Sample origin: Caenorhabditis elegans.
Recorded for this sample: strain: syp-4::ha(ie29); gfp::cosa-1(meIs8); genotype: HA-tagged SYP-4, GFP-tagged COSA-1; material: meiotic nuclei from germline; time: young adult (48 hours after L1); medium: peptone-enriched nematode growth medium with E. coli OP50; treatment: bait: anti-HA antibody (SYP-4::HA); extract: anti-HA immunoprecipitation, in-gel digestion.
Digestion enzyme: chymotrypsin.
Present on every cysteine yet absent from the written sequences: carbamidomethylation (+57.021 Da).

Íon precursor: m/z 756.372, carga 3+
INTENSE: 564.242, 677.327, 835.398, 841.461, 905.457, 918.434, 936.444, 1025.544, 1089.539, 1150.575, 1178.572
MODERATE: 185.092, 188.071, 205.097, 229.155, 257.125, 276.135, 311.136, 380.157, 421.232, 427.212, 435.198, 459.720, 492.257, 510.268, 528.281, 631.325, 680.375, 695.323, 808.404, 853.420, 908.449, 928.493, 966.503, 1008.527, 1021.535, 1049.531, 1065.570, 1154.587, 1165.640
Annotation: PS internal at 185.092 | b_3 at 435.198 | b_8-H2O^2 at 459.720 | b_4 at 564.242 | y_5-CH4SO at 631.325 | b_5 at 677.327 | PSPIER internal at 680.375 | y_5 at 695.323 | y_6 at 808.404 | b_7 at 835.398 | y_7-CH4SO at 841.461 | y_7 at 905.457 | y_16-NH3^2 at 908.449 | b_8-H2O at 918.434 | y_8-CH4SO at 928.493 | b_8 at 936.444 | a_9 at 1021.535 | y_9-CH4SO at 1025.544 | b_9 at 1049.531 | y_9 at 1089.539 | a_10 at 1150.575 | y_10-CH4SO at 1154.587 | b_10 at 1178.572
Shortlist: {"RYDEISATIEPSPIERM(+15.99)PF": "very strong"}
PTMs: oxidation on M17; Molecular formula: C100H155N25O33S; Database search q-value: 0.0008; From protein: Late endosomal/lysosomal adaptor and MAPK and MTOR activator 1 (CELE_Y45G5AL.1, Q8WTM0); Specificity: one end was not made by the enzyme; Order taken from the database: R1-D3, S6-A7, P11-S12, E15-F19